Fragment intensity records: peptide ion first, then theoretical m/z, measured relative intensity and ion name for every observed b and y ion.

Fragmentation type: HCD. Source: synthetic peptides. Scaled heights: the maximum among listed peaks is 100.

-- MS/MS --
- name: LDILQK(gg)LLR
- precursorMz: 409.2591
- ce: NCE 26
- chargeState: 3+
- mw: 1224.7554
      mass  abundance        ion
   175.119         39         y1
   229.118        100         b2
   288.203         69         y2
   322.216         17       y4++
   342.202         42         b3
   386.245         23       y5++
   401.287         79         y3
   442.787         82       y6++
   455.286          8         b4
   499.329         26       y7++
   556.843         33       y8++
   643.425         80         y4
   771.484         95         y5
   825.483          8         b6
   884.568         58         y6
   938.567          5         b7

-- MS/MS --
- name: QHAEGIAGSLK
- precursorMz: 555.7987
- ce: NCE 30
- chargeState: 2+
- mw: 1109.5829
      mass  abundance        ion
   147.113         23         y1
   260.197         10         y2
   266.125         15         b2
   337.162          6         b3
   347.229          7         y3
   404.250         14         y4
   475.287         29         y5
   491.769         30      y10++
   588.372          5         y6
   636.310          1         b6
   645.393         38         y7
   707.347          1         b7
   764.369          1         b8
   774.436         40         y8
   845.473        100         y9
   851.401          2         b9
   964.485          3        b10
   982.532          1        y10

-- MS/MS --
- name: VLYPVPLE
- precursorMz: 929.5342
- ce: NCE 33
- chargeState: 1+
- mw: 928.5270
      mass  abundance        ion
   213.160         18         b2
   261.145          6         y2
   358.197        100         y3
   376.223         12         b3
   457.266          3         y4
   473.276         14         b4
   554.318         14         y5
   572.344          4         b5
   717.382          6         y6

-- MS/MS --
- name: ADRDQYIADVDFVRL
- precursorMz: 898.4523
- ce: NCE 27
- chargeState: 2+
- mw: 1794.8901
      mass  abundance        ion
   288.203          3         y2
   343.172          5         b3
   387.271          3         y3
   458.199         25         b4
   524.738          3       b9++
   534.340         93         y4
   586.258          3         b5
   631.786          8      b11++
   649.367          8         y5
   748.435         92         y6
   805.420        100      y13++
   832.905         27      b14++
   862.405         13         b7
   863.462         12         y7
   933.442          8         b8
   934.499         18         y8
  1047.583         10         y9
  1048.469         82         b9
  1147.538          7        b10
  1210.647         10        y10
  1262.565         70        b11
  1338.705         15        y11
  1409.633          5        b12
  1453.732          5        y12
  1508.702          3        b13

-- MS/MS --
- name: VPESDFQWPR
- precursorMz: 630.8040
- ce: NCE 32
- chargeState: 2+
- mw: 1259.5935
      mass  abundance        ion
   175.119          6         y1
   197.128         16         b2
   272.172         23         y2
   326.171          5         b3
   413.203          1         b4
   458.251         14         y3
   528.230          2         b5
   581.270        100       y9++
   586.310          9         y4
   733.378         22         y5
   803.357          1         b7
   848.405         14         y6
   935.437         59         y7
  1064.480         43         y8
  1161.532         13         y9